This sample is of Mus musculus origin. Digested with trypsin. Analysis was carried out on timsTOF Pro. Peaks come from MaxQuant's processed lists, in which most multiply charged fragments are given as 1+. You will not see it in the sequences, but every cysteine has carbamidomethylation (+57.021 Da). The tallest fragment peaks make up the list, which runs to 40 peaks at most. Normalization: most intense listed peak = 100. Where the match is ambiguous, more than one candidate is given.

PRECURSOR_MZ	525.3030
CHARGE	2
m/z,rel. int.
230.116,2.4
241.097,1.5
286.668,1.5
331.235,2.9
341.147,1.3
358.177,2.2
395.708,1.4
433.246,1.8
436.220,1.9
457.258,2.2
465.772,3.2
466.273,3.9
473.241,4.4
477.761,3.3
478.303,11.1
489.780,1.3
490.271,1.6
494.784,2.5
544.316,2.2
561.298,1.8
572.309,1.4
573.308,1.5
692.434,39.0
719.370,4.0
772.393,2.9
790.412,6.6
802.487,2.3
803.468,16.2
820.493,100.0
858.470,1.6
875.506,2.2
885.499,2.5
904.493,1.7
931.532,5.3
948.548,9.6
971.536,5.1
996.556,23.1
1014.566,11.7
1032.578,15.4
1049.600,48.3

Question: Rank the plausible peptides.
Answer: TQQK(+86.04)FALK [0.90]

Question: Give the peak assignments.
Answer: b2 230.116 | y3 331.235 | b3-NH3 341.147 | b3 358.177 | b6 2+ 395.708 | internal-K(+86.04)FA 433.246 | y7-NH3 2+ 466.273 | y4 478.303 | b4 572.309 | y5 692.434 | b5 719.370 | b6-H2O 772.393 | b6 790.412 | y6-NH3 803.468 | y6 820.493 | b7-H2O 885.499 | y7-NH3 931.532 | y7 948.548 | prec 1049.600

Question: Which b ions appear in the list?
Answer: b2, b3, b4, b5 and b6.

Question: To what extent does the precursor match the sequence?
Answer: Computed m/z 525.3031, giving -0.2 ppm error.

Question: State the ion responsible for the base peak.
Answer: The peak at m/z 820.493 is assigned to y6, which represents the last 6 residues (QKFALK), charge 1+.

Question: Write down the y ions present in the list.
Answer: y3, y4, y5, y6 and y7.